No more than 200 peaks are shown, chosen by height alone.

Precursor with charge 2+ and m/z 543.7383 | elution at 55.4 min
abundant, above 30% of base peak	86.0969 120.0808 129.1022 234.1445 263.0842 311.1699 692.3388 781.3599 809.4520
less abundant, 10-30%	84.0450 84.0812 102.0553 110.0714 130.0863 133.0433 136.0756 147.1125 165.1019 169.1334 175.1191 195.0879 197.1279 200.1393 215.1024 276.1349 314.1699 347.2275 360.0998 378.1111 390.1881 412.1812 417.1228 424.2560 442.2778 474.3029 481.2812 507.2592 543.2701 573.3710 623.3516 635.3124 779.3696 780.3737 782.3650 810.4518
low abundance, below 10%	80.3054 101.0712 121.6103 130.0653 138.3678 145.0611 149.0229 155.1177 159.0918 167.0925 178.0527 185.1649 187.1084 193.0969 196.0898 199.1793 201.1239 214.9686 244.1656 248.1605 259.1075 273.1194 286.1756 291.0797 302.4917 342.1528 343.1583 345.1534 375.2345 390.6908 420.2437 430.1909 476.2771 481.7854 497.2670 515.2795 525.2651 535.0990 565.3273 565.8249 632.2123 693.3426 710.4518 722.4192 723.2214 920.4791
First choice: C(+57.02)FSGQC(+57.02)ISK (prob. 99%)
Elemental formula: C44H71N13O15S2 | Theoretical neutral mass: 1085.4634 Da | Share of listed intensity explained: 39% | Observed mass: 1085.462 Da | Residues the ladder does not order: C1-F2
Fragment ions:
immonium Q-NH3: 84.05
immonium K-NH3: 84.08
immonium L/I: 86.10
immonium Q: 101.07
immonium F: 120.08
y1-H2O: 129.10
y1-NH3: 130.09
a1: 133.04
y1: 147.11
y2: 234.14
int(SGQ): 273.12
y3: 347.23
y7 2+: 390.19
y7 2+ isotope: 390.69
y4: 507.26
y5: 635.31
y6: 692.34
y6 isotope: 693.34
b6-NH3: 723.22
y7: 779.37
y7 isotope: 780.37
Further peaks fit a co-eluting peptide: FQSVFTVTR/2 at m/z 542.79, with y1 175.12, b2 276.13, y3 375.23, y5 623.35, y6 722.42, y7 809.45

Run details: This one is from Homo sapiens. Proteolysis: trypsin. Instrument used: Q Exactive HF.